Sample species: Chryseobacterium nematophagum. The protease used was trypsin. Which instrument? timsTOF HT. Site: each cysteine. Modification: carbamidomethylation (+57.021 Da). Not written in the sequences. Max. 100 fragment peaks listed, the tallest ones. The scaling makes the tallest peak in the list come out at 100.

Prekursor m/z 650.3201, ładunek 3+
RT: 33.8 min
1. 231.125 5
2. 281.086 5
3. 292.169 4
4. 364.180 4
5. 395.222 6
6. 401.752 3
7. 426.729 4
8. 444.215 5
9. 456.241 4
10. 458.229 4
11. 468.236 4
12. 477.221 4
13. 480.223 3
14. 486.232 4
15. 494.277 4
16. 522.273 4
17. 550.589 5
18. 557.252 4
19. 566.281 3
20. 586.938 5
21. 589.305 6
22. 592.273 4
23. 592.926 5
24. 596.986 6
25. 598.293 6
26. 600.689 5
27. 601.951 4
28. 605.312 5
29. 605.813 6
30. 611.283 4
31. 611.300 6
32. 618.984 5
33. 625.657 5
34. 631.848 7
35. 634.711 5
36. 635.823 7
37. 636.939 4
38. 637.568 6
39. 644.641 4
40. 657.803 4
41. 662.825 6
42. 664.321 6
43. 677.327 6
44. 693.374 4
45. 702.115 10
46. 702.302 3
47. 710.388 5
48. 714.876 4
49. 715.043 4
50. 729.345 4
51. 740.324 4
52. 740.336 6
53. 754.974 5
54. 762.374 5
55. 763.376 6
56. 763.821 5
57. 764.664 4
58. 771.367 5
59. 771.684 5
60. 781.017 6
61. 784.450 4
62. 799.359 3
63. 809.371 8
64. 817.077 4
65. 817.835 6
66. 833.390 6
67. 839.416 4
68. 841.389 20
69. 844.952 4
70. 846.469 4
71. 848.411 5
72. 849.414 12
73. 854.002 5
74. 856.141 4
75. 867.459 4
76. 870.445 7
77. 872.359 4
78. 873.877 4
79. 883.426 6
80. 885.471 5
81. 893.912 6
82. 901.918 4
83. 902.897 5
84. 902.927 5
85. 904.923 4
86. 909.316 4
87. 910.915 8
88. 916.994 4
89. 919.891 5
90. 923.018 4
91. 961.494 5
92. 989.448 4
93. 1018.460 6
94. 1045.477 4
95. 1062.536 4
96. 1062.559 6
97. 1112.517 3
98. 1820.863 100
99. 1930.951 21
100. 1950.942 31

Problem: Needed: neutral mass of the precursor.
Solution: It is 1947.938 Da, since (m/z − 1.00728) × 3 gives that value.

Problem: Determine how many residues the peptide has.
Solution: 16 residues.

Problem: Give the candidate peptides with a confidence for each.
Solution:
* KHDLMDFTIEN[+0.9840]RDVSK (85%)

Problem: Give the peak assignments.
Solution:
444.215  b7^2
486.232  N[+0.9840]RDV internal
494.277  b4
605.312  y10^2
605.813  y10^2 iso1
644.641  precursor-17^3
662.825  y11^2
740.336  b6
833.390  y14-18^2
848.411  y7
849.414  b14-18^2
901.918  b15^2
910.915  y15^2
961.494  y8
1062.536  y9
1820.863  y15

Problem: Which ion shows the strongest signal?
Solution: The peak at m/z 1820.863 comes from y15, that is, the last 15 residues (HDLMDFTIENRDVSK), charge 1+.

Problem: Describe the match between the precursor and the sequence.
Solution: The deviation from the calculated m/z of 650.3193 is +1.3 ppm.

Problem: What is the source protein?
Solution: T9SS C-terminal target domain-containing protein (D1632_13320, A0A3M7L755), residues 44 to 59.